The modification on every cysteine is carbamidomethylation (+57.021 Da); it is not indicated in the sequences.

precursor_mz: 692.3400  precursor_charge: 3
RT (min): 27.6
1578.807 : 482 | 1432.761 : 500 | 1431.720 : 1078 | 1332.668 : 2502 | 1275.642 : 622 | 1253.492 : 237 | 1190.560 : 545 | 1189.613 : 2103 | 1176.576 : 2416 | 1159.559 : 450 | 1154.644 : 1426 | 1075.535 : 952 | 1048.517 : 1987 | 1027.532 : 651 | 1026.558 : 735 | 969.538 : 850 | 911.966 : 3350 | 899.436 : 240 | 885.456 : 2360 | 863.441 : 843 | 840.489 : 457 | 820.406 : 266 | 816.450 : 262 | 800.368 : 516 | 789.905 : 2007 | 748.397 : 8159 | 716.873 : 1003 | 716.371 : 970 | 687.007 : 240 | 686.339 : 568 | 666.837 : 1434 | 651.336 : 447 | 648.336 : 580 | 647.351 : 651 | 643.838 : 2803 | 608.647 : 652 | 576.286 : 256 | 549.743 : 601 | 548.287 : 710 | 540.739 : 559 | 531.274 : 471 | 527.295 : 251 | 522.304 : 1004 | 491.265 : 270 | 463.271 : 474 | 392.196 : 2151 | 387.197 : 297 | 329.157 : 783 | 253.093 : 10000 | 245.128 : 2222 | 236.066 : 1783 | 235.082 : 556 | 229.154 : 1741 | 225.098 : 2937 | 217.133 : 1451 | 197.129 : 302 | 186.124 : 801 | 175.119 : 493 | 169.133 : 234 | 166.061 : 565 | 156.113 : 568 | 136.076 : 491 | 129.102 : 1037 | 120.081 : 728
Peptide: DHPFFVGVQYHPEFLSR
Match probability: 99%
Molecular formula: C99H135N25O25; Calculated monoisotopic mass: 2074.0061 Da; Mass error: -3.8 ppm; Matched intensity: 70%; Protein match: CTP synthase 1 (CTPS1, P17812); Organism: Homo sapiens; Observed mass: 2073.998 Da; Residues whose order the peaks leave open: D1-H2, P12-E13, F14-S16
Peak assignments:
y1	175.119
y4	522.304
y6	748.397
y7	885.456
y8	1048.517
y9	1176.576
y10	1275.642
y11	1332.668
y11²⁺	666.837
y12	1431.720
y12²⁺	716.371
y13	1578.807
y13²⁺	789.905
y14²⁺	863.441
y15²⁺	911.966
b2	253.093
b7	800.368
b8	899.436
b10	1190.560
y9-NH3	1159.559
b2-H2O	235.082
a2	225.098
precursor-H2O³⁺	686.339
PF-CO internal	217.133
PF internal	245.128
PFF internal	392.196
PFFV internal	491.265
PFFVG internal	548.287
PFFVGV internal	647.351
F immonium	120.081
Y immonium	136.076
y12²⁺ iso1	716.873

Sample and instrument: This one is from Homo sapiens. Sample conditions: run type: fraction series; strain: HEK293; material: cells; fraction: 16. The peptide ions were fragmented by HCD.